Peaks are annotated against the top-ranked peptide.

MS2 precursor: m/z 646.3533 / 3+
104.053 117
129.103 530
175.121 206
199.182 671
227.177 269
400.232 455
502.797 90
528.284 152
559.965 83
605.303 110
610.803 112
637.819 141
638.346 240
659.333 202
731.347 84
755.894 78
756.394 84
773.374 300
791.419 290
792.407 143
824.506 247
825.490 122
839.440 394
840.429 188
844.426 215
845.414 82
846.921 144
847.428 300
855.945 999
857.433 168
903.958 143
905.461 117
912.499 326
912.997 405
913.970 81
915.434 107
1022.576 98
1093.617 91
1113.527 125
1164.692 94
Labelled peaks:
mz,ion
104.053,imm. M
175.121,y1
199.182,a2
227.177,b2
400.232,y3
502.797,b10-H2O++
528.284,y4
659.333,y5
755.894,y14++
756.394,y14++ iso1
773.374,y6
791.419,y15++
824.506,b8
844.426,y7
846.921,y16-H2O++
847.428,y16-NH3++
855.945,y16++
903.958,y17-NH3++
912.499,y17++
912.997,y17++ iso1
915.434,y8
1093.617,b11
1113.527,y10
1164.692,b12
ID: ILEAGRIAPTAANMQPQR - 0.99
Chemical formula: C82H141N27O25S
Mass error: +3.5 ppm
Protein's organism: Acididesulfobacillus acetoxydans
Precursor neutral mass: 1936.038 Da

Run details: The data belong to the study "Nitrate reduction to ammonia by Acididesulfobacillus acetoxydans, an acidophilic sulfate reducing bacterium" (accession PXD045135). The sample originates from Acididesulfobacillus acetoxydans. Recorded for this sample: strain: DSM 29876; material: cells; medium: anoxic basal medium with glycerol and yeast extract; time: mid-exponential phase; treatment: sulfate as electron acceptor (20 mM sulfate). enzyme=trypsin. Instrument: Orbitrap Exploris 480, HCD.